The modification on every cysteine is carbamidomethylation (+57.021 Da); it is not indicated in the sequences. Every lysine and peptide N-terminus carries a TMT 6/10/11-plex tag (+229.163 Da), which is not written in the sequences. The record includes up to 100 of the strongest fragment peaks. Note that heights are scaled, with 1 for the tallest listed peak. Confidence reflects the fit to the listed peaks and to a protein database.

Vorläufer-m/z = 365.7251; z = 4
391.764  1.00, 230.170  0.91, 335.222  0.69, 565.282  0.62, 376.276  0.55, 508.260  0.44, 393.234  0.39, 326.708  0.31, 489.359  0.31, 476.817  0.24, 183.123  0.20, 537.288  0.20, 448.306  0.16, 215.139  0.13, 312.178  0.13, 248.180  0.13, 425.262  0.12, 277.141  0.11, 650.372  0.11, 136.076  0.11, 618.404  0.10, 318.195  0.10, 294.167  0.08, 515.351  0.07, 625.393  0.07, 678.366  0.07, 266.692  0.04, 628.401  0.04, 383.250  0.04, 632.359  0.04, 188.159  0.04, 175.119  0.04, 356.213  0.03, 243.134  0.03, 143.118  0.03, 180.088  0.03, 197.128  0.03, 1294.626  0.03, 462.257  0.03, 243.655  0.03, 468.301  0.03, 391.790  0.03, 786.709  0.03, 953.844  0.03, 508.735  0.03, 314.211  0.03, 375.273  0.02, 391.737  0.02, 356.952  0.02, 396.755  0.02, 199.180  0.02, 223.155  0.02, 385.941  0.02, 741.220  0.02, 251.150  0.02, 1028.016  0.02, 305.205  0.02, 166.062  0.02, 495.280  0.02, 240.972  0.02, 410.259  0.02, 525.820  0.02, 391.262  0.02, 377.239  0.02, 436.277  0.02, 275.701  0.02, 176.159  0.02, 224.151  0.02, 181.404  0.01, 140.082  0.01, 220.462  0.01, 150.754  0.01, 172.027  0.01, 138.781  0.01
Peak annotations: y(1) at 376.276; y(2)^2 at 266.692; y(3)^2 at 335.222; y(4)^2 at 391.764; y(5)^2 at 448.306; y(6)^2 at 476.817; b(1) at 393.234; b(2) at 508.260; b(3) at 565.282; b(4) at 678.366; y(2)-NH3 at 515.351; y(3)-NH3^2 at 326.708; y(4)-NH3^2 at 383.250; y(6)-NH3^2 at 468.301; y(7)-NH3^2 at 525.820; a(3) at 537.288; a(4) at 650.372; internal IH-CO at 223.155; internal IH at 251.150; internal HR at 294.167; imm Y at 136.076; intact tag at 230.170
Leading candidate: YN[Deamidated]GLIHRK - 0.99
PTMs: deamidation on N2
Chemical formula: C61[13C]8H112N16[15N]2O16
Error: +0.0 ppm
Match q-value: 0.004
Source protein: Large ribosomal subunit protein eL28 (RPL28, P46779)
Observed mass: 1458.871 Da
Order taken from the database: none

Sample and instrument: The sample was obtained from Homo sapiens. Digestion: trypsin. Fragment spectra were generated by HCD and measured on Q Exactive.